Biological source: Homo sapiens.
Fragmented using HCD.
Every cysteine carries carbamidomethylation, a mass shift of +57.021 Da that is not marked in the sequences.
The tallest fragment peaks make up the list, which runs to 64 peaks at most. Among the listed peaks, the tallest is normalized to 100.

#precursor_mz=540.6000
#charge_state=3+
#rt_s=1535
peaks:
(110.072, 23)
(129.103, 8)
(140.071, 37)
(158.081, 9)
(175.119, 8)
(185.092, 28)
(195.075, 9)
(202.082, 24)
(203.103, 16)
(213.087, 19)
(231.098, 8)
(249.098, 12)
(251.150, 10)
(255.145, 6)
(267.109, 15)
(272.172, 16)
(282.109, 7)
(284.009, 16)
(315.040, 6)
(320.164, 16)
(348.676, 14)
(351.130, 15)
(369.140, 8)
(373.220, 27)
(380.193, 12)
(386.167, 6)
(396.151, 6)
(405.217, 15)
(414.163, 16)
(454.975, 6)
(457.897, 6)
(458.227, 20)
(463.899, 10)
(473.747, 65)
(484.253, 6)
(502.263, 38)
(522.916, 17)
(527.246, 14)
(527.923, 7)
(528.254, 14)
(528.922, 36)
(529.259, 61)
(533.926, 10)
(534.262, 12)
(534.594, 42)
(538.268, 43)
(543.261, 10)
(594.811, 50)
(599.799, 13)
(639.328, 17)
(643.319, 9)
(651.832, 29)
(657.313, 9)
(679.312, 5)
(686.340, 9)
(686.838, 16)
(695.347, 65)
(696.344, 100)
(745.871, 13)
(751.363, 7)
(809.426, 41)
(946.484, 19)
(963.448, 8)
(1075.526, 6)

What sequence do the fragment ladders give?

For the precursor at m/z 540.6000 in charge state 3+, the neutral mass is 1618.778 Da.

Starting from water plus a proton (19.018), the y series reads from the C-terminus:
y1 175.119: +156.101 = R
y2 272.172: +97.053 = P
y3 373.220: +101.048 = T
y4 502.263: +129.043 = E
y5 639.328: +137.065 = H
y6 696.344: +57.016 = G
y7 809.426: +113.082 = L/I
y8 946.484: +137.058 = H
y9 1075.526: +129.042 = E
From the last y ion to the whole peptide (MH+): 544.26 = a stretch that the mass alone does not identify

Result: (544.26 Da)EHLGHETPR, incomplete where a mass is shown. Mass does not tell L from I, so L stands for either.

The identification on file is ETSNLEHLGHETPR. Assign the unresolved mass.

544.26: ETSNL, 544.249 by calculation
Peptide mass: 1618.770 Da (calculated).

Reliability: almost certain
Assigned peaks: 175.119 = y1 | 272.172 = y2 | 373.220 = y3 | 502.263 = y4 | 639.328 = y5 | 320.164 = y5++ | 696.344 = y6 | 348.676 = y6++ | 809.426 = y7 | 405.217 = y7++ | 946.484 = y8 | 473.747 = y8++ | 1075.526 = y9 | 538.268 = y9++ | 594.811 = y10++ | 651.832 = y11++ | 695.347 = y12++ | 463.899 = y12+++ | 745.871 = y13++ | 231.098 = b2 | 255.145 = y2-NH3 | 484.253 = y4-H2O | 679.312 = y6-NH3 | 529.259 = y9-H2O++ | 643.319 = y11-NH3++ | 686.340 = y12-H2O++ | 686.838 = y12-NH3++ | 213.087 = b2-H2O | 414.163 = b4-H2O | 527.246 = b5-H2O | 963.448 = b9-H2O | 203.103 = a2 | 534.594 = p-H2O+++ | 202.082 = int. SN | 249.098 = int. EH-H2O | 251.150 = int. HL | 267.109 = int. EH | 380.193 = int. LEH | 110.072 = imm(H)